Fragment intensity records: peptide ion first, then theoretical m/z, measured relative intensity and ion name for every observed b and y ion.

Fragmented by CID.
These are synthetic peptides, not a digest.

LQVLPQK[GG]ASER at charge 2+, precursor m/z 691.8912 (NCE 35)
242.15 21 b2+
341.22 32 b3+
391.19 4 y3+
454.30 11 b4+
462.23 4 y4+
465.24 18 y7++
521.79 7 y8++
571.32 11 y9++
635.35 4 y10++
704.37 2 y5+
832.43 2 y6+
921.55 2 b7+
929.48 100 y7+
992.59 2 b8+
1042.56 27 y8+
1141.63 15 y9+
1208.66 1 b10+

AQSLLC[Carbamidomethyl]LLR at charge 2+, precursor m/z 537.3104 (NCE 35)
175.12 6 y1+
200.10 25 b2+
287.14 7 b3+
288.20 11 y2+
400.22 5 b4+
401.29 10 y3+
437.76 2 y7++
501.79 4 y8++
513.30 10 b5+
561.32 36 y4+
673.33 3 b6+
674.40 39 y5+
786.42 7 b7+
787.49 26 y6+
874.52 100 y7+
899.50 11 b8+

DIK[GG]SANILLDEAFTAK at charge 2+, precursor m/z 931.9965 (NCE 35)
319.20 8 y3+
466.27 14 y4+
471.26 41 b3+
537.30 13 y5+
558.29 8 b4+
629.33 14 b5+
666.35 26 y6+
743.37 7 b6+
772.90 1 b13++
781.37 57 y7+
817.94 65 y14++
823.43 2 b14++
856.45 30 b7+
858.94 2 b15++
894.46 56 y8+
969.54 18 b8+
1007.54 100 y9+
1082.62 17 b9+
1120.62 30 y10+
1197.65 10 b10+
1234.67 42 y11+
1305.70 36 y12+
1326.69 6 b11+
1392.74 87 y13+
1397.73 7 b12+
1544.80 8 b13+
1634.87 1 y14+
1645.84 3 b14+
1716.88 3 b15+